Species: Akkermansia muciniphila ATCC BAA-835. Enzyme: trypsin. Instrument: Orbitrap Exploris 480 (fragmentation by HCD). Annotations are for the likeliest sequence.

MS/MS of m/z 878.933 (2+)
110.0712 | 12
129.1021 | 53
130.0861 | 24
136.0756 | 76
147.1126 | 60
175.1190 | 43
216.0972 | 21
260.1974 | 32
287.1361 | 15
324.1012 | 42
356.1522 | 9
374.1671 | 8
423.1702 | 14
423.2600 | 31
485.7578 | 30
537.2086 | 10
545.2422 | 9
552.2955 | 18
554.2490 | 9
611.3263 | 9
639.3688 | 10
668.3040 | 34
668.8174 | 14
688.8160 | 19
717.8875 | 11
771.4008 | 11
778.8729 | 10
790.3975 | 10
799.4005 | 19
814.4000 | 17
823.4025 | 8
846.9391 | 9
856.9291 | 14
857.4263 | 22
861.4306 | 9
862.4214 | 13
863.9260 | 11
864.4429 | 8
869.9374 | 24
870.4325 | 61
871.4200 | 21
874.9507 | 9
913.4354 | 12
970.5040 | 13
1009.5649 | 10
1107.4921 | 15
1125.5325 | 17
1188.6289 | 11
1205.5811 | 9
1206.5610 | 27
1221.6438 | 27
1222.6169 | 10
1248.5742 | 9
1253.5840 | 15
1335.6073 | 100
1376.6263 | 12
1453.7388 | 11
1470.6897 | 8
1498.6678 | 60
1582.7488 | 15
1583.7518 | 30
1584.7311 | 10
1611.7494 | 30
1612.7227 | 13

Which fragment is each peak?
* 136.0756 = Imm-Y
* 175.1190 = y1
* 216.0972 = b2
* 287.1361 = b3
* 356.1522 = b4-H2O
* 374.1671 = b4
* 485.7578 = y7 2+
* 545.2422 = b10-NH3 2+
* 771.4008 = y13 2+
* 814.4000 = y6
* 869.9374 = precursor-H2O 2+
* 870.4325 = precursor-NH3 2+
* 970.5040 = y7
* 1125.5325 = y9-NH3
* 1205.5811 = b11
* 1253.5840 = y10-NH3
* 1335.6073 = b12-NH3
* 1582.7488 = b14

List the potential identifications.
- SQASIQGDRYVFTER (secure, 99%)

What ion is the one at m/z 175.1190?
m/z 175.1190 is labelled y1, which refers to the last residue (R), charge 1+.

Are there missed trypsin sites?
1 (after R9).